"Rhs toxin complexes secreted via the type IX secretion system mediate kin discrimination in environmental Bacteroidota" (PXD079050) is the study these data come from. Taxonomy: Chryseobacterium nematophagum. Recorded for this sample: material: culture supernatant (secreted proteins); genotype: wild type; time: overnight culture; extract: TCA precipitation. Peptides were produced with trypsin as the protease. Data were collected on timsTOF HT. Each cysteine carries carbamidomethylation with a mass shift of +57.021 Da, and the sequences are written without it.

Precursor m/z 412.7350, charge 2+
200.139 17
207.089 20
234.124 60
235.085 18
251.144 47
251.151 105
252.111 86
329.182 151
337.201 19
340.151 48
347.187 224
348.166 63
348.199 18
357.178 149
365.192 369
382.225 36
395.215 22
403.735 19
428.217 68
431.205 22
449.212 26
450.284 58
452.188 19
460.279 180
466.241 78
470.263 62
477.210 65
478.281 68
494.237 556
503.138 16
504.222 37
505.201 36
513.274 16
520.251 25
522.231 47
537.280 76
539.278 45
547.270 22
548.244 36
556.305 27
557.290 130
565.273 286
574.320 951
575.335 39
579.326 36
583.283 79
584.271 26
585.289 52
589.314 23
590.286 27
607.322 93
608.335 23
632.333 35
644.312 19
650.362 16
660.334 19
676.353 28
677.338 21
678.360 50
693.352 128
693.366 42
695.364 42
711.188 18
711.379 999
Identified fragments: y4 at 460.28 | y5 +N at 574.32 | y6 +H at 711.38 | b2 +IH at 251.15 | b3 +N at 365.19 | b4 +I at 478.28 | b5 +E at 607.32 | b6 +A at 678.36 | y2-H2O at 200.14 | y3-H2O at 329.18 | y5-H2O at 556.31 | y5-NH3 at 557.29 | y6-H2O at 693.37 | b3-NH3 at 348.17 | b5-H2O at 589.31 | a3 at 337.20 | a4 at 450.28 | a5 at 579.33 | a6 at 650.36 | precursor-H2O^2+ at 403.74 | HN internal at 252.11 | NIE internal at 357.18 | NIEA internal at 428.22 | HNIE internal at 494.24
Candidate peptides:
1) IHNIEAK, 0.99
Mods: none
Chemical formula: C36H61N11O11
Monoisotopic mass: 823.4552 Da
Precursor error: +0.3 ppm
Intensity explained: 69%
Bonds covered: 6 of 6
Protein's organism: Chryseobacterium nematophagum
Precursor neutral mass: 823.455 Da
Order not shown by the fragments: none